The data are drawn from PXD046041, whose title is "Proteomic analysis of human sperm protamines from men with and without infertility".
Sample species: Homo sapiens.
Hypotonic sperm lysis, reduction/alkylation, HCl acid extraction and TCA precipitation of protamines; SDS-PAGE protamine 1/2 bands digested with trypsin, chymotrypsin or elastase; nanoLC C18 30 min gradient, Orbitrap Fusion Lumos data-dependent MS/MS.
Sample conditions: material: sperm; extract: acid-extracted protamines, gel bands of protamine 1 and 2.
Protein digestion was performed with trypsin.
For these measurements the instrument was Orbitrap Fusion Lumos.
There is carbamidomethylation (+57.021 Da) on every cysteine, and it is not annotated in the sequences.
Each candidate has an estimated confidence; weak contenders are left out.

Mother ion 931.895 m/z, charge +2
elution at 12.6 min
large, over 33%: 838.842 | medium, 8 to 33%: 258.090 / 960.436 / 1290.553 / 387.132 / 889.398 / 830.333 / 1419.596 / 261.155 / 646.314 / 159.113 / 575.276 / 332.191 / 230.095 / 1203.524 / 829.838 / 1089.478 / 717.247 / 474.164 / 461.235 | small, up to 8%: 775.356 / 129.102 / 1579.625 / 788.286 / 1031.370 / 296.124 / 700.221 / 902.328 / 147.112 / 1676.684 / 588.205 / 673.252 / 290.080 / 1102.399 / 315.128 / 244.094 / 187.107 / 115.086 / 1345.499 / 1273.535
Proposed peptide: SVPCESNEANEANEANK (very strong, 99%)
Monoisotopic mass: 1861.7748 Da; Explained intensity: 91%; Cleavages seen: 15 of 16; Taxon: Homo sapiens; Order taken from the database: S1-V2
Peak identities:
| m/z | ion |
|---|---|
| 129.102 | y1-H2O+ |
| 147.112 | y1+ |
| 159.113 | a2+ |
| 187.107 | b2+ |
| 230.095 | int PC-CO |
| 244.094 | int NE |
| 258.090 | int PC |
| 261.155 | y2+ |
| 290.080 | int CE |
| 315.128 | int NEA |
| 332.191 | y3+ |
| 387.132 | int PCE |
| 461.235 | y4+ |
| 474.164 | int PCES |
| 575.276 | y5+ |
| 588.205 | int PCESN |
| 646.314 | y6+ |
| 717.247 | int PCESNE |
| 775.356 | y7+ |
| 829.838 | y15-H2O++ |
| 830.333 | y15-NH3++ |
| 838.842 | y15++ |
| 889.398 | y8+ |
| 960.436 | y9+ |
| 1089.478 | y10+ |
| 1203.524 | y11+ |
| 1273.535 | y12-NH3+ |
| 1290.553 | y12+ |
| 1419.596 | y13+ |
| 1579.625 | y14+ |
| 1676.684 | y15+ |